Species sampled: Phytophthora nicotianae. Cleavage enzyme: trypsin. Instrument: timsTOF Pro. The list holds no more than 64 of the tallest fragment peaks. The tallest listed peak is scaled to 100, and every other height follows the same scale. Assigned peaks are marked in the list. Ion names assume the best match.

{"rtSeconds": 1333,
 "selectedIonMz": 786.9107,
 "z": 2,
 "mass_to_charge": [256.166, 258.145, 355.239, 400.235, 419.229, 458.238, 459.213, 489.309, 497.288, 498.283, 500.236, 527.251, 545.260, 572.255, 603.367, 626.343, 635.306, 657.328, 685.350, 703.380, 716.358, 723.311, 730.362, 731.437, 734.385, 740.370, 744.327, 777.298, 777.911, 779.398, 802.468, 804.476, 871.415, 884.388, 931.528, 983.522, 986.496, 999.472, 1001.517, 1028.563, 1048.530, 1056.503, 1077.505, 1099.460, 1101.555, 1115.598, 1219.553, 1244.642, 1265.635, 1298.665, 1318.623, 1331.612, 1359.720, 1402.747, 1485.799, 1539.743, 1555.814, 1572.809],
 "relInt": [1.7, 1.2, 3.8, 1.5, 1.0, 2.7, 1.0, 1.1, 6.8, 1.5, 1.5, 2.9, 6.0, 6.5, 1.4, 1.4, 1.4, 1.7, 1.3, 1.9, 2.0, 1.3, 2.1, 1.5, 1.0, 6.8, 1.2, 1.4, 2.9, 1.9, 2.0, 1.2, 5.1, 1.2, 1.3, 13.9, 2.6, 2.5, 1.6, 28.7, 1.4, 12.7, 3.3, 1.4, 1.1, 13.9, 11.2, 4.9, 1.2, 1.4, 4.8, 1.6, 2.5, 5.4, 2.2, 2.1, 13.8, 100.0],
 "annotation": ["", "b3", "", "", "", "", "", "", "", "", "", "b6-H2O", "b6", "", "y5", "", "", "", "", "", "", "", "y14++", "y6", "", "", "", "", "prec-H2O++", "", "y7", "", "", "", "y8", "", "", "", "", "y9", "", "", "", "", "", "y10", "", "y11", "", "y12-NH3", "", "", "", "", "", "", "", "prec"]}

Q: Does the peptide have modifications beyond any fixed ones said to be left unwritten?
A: No modifications to list.

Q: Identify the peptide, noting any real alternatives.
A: LGSAESPEAQEILTK
Certainty: 99%
Lower-ranked matches: none in contention
Probably co-isolated: AALVYGQMNEPPGAR (2+), giving 256.17 -> b3, 497.29 -> y5, 703.38 -> b7, 740.37 -> y7, 871.42 -> y8, 999.47 -> y9, 1077.51 -> b10, 1219.55 -> y11, 1318.62 -> y12